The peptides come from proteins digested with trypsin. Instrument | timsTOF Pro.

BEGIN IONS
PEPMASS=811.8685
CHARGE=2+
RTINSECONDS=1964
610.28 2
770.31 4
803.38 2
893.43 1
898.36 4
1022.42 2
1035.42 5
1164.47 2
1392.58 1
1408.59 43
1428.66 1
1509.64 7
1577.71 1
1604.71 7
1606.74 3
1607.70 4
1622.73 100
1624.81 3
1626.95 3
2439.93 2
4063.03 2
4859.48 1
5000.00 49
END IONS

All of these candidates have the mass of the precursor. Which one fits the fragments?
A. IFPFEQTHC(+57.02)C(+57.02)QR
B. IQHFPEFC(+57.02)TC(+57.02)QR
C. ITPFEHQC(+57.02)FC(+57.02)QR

Option C, ITPFEHQC(+57.02)FC(+57.02)QR.

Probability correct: 0.99
Fragment ions: y4 (610.28) | y5 (770.31) | y6 (898.36) | y7 (1035.42) | y8 (1164.47) | y10 (1408.59) | y11 (1509.64)